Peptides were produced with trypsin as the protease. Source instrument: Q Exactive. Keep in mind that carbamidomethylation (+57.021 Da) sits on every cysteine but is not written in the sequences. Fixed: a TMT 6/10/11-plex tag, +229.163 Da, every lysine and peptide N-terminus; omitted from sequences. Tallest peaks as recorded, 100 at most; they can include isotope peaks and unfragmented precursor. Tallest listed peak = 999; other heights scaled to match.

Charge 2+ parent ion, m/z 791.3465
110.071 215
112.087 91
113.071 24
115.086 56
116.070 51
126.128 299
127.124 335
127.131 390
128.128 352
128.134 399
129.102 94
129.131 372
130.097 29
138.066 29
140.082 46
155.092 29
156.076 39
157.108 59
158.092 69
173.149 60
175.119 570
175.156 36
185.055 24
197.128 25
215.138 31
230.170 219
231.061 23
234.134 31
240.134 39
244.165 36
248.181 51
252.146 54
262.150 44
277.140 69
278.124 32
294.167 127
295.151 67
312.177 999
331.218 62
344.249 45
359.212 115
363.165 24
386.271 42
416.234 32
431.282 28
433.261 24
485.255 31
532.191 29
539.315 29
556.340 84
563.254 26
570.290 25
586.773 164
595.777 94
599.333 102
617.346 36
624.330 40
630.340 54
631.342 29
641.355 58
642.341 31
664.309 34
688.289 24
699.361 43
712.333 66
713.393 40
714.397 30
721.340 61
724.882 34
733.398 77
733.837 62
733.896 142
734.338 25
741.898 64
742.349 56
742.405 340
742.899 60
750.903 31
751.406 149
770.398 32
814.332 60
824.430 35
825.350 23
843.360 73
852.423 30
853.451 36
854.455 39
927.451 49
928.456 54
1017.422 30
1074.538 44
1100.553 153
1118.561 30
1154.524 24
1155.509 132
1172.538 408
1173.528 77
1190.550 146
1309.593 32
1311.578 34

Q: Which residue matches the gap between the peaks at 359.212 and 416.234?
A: Subtraction gives 57.022, which matches the residue mass of glycine (G) (57.021).

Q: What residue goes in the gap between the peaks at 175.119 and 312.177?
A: The distance between the peaks is 137.058, which fits the residue mass of histidine (H), 137.059.

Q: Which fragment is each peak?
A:
| m/z | ion |
|---|---|
| 175.12 | y1 |
| 312.18 | y2 |
| 843.36 | y7 |
| 359.21 | b1 |
| 416.23 | b2 |
| 157.11 | y1-18 |
| 158.09 | y1-17 |
| 294.17 | y2-18 |
| 295.15 | y2-17 |
| 825.35 | y7-18 |
| 563.25 | y10-98^2 |
| 485.26 | b3-98 |
| 641.36 | b4-98 |
| 1172.54 | b9-98 |
| 586.77 | b9-98^2 |
| 1309.59 | b10-98 |
| 331.22 | a1 |
| 532.19 | int PMMGD |
| 110.07 | imm(H) |
| 112.09 | imm(R-17) |
| 230.17 | cleaved tag |
| 126.13 | reporter ion |
| 127.12 | reporter ion |
| 127.13 | reporter ion |
| 128.13 | reporter ion |
| 128.13 | reporter ion |
| 129.13 | reporter ion |

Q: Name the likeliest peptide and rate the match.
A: EGS(ph)RPMMGDHR
Certainty: firm, 99%
Alternatives: none